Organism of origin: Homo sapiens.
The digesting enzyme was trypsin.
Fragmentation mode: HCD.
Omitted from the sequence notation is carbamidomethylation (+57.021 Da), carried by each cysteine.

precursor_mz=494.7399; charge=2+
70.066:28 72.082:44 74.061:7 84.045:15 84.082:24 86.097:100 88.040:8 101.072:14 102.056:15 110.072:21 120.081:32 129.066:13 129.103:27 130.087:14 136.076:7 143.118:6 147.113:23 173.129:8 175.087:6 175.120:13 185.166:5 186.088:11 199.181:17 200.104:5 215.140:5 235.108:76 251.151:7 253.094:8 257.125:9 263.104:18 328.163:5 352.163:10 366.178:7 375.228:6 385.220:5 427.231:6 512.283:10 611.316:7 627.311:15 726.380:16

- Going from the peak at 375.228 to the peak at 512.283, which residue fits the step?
  Taking the difference yields 137.055, in agreement with histidine (H), residue mass 137.059.

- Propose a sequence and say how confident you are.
  DFVDHLDK
Match confidence: almost certain, 99%

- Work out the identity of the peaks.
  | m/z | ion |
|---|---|
| 72.082 | immonium V |
| 84.082 | immonium K-NH3 |
| 86.097 | immonium L/I |
| 88.040 | a1+ |
| 110.072 | immonium H |
| 120.081 | immonium F |
| 129.103 | y1-H2O+ |
| 130.087 | y1-NH3+ |
| 147.113 | y1+ |
| 235.108 | a2+ |
| 251.151 | HL internal |
| 253.094 | DH internal |
| 263.104 | b2+ |
| 352.163 | VDH internal |
| 366.178 | DHL internal |
| 375.228 | y3+ |
| 512.283 | y4+ |
| 627.311 | y5+ |
| 726.380 | y6+ |
Likely also present: AGGAAVVITEPEHTK (3+), giving b2+ 129.066, b3+ 186.088, b4+ 257.125, b5+ 328.163, y3+ 385.220, b6+ 427.231, y5+ 611.316